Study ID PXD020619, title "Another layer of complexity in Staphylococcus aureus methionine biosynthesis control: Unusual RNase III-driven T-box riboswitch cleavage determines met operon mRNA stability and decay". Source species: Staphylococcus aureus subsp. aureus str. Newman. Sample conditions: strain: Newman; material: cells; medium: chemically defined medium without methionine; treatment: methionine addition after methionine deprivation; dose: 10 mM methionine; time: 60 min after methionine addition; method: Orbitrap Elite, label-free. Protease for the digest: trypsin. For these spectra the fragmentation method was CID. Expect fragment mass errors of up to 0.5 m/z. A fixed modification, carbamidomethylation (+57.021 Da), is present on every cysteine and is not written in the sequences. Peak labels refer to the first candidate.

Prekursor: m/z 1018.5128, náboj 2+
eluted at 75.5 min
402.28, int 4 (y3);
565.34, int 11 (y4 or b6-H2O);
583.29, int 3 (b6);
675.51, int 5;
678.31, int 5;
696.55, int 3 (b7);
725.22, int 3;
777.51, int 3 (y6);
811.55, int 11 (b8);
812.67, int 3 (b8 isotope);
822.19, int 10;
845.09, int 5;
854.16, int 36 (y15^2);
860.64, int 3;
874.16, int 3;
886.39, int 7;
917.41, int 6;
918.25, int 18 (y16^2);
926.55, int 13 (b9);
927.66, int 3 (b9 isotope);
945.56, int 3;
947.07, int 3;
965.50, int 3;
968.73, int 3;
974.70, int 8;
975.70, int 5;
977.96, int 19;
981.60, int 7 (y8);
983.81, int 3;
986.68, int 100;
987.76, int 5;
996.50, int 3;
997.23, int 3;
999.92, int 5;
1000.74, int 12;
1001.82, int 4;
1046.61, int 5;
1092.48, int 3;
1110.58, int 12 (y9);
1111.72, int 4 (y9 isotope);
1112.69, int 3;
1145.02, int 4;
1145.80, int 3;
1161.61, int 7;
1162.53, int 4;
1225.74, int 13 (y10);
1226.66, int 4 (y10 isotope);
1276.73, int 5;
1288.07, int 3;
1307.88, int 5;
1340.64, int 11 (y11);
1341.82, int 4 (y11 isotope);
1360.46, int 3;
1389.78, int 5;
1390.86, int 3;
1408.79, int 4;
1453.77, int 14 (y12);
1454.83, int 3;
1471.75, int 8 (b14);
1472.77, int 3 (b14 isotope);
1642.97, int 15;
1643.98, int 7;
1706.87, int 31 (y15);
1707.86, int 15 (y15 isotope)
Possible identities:
1) SNKPGVLDDEGM(ox)VLYLNR 85%
2) SNKPGVIDDEGM(ox)VLYLNR 15%
The I/L forms fit the peaks equally well.
Modified residues: oxidation on M12 | Monoisotopic mass: 2035.0044 Da | Precursor error: +3.2 ppm | Explained intensity: 43% | Cleavages seen: 10 of 17 | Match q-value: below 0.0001 | Protein's organism: Staphylococcus aureus